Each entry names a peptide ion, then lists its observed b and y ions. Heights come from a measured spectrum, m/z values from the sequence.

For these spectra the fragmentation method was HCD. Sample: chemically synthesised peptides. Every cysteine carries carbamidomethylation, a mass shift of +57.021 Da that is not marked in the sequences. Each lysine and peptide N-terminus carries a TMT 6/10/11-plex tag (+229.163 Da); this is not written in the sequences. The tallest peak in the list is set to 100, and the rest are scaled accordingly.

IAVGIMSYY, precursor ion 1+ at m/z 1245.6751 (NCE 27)
343.254 [30][b1] 345.145 [1][y2] 414.291 [42][b2] 432.177 [1][y3] 513.360 [73][b3] 563.217 [2][y4]
570.381 [48][b4] 683.465 [100][b5] 733.323 [1][y6] 814.506 [90][b6] 832.391 [3][y7] 901.538 [76][b7]
903.428 [8][y8] 1064.601 [48][b8]

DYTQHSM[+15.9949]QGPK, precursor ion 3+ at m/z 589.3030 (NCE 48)
237.168 [9][y2²⁺] 345.197 [64][b1] 376.276 [50][y1] 437.716 [22][b5²⁺] 473.328 [65][y2] 481.232 [13][b6²⁺]
508.260 [59][b2] 530.350 [68][y3] 609.308 [79][b3] 658.409 [12][y4] 737.367 [100][b4] 874.426 [5][b5]
961.458 [2][b6]

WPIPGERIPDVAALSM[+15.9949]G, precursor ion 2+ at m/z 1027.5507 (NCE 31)
223.075 [7][y2] 310.107 [11][y3] 416.250 [100][b1] 423.191 [4][y4] 494.228 [2][y5] 513.302 [6][b2]
626.386 [27][b3] 695.888 [28][b10²⁺] 714.861 [2][y14²⁺] 745.422 [2][b11²⁺] 780.940 [5][b12²⁺] 816.459 [15][b13²⁺]
873.001 [16][b14²⁺] 876.413 [2][y9] 909.503 [2][b6] 916.517 [12][b15²⁺] 990.035 [2][b16²⁺] 1065.604 [2][b7]
1145.598 [2][y11] 1178.688 [1][b8] 1390.768 [2][b10] 1428.715 [7][y14] 1631.911 [1][b13] 1638.852 [9][y16]